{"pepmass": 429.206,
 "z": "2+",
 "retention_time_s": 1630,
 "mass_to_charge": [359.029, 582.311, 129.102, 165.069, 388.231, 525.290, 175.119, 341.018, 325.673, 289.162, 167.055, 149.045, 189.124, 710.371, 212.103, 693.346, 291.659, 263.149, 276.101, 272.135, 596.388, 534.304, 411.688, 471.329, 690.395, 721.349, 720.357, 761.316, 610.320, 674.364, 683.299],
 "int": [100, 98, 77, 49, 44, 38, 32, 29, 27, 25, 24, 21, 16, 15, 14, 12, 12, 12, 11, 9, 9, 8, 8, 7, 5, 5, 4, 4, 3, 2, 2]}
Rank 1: M(ox)QGHVNR
Posterior probability: 99%
Next best: -
Modified residues: oxidation on M1 | Formula: C33H56N14O11S | Intensity explained: 45% | Backbone bonds with an ion: 6 of 6 | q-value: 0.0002 | Protein match: ATP-dependent DNA/RNA helicase DHX36 (DHX36, Q9H2U1) | Position in protein: 423-429 | Precursor neutral mass: 856.397 Da
Fragment ions: y1 at 175.119, b2-CH4SO at 212.103, y4++ at 263.149, y2-NH3 at 272.135, b2 at 276.101, y2 at 289.162, y5++ at 291.659, y3 at 388.231, y4 at 525.290, y5 at 582.311, b6 at 683.299, y6-NH3 at 693.346, y6 at 710.371

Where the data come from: Organism of origin: Homo sapiens. Sample details: strain: MDA-MB-231; material: cell lysate; extract: RNA pull-down with biotinylated antisense probe, on-bead tryptic digest. Proteins were cut into peptides with trypsin. Instrument used: Orbitrap Exploris 480. Fragmentation used: HCD.